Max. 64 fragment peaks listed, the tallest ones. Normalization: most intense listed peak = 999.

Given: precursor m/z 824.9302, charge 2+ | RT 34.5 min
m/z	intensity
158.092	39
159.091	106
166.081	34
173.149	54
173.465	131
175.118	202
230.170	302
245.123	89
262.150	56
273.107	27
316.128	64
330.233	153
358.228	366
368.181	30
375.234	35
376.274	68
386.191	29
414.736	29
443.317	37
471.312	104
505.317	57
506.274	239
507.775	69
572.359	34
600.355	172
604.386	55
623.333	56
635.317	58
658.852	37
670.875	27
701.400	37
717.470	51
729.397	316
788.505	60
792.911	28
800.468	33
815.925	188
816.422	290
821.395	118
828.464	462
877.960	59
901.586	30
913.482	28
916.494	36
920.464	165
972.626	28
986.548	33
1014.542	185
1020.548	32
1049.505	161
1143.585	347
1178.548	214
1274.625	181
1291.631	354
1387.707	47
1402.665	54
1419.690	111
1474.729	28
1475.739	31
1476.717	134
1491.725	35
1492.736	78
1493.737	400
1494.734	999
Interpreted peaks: {"158.092": "y1-NH3", "159.091": "immonium W", "175.118": "y1", "230.170": "tag ion", "245.123": "y2-NH3", "262.150": "y2", "316.128": "int(WE)", "330.233": "a1", "358.228": "b1", "375.234": "y3", "443.317": "a2", "471.312": "b2", "506.274": "y4", "572.359": "a3", "600.355": "b3", "635.317": "y5", "701.400": "a4", "729.397": "b4", "800.468": "a5", "815.925": "p-H2O++", "816.422": "p-NH3++", "821.395": "y6", "828.464": "b5", "920.464": "y7", "986.548": "a6", "1014.542": "b6", "1049.505": "y8", "1143.585": "b7", "1178.548": "y9", "1274.625": "b8", "1291.631": "y10", "1387.707": "b9", "1474.729": "b10", "1475.739": "b10 iso1"}
Proposed sequence: [TMT6plex]-QLEEVWEMISR
Chance of being right: 99%
Also possible: none
Modified residues: a TMT 6/10/11-plex tag on the N-terminus
Intensity explained: 65%
Bond coverage: 10 of 10
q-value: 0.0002
Measured neutral mass: 1647.846 Da
Stretches of unproven order: none

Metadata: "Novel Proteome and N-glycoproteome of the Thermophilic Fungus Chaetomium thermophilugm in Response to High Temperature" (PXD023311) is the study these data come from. The sample analysed here came from Thermochaetoides thermophila. For digestion, trypsin was used. MS2 spectra: HCD, acquired on Q Exactive Plus.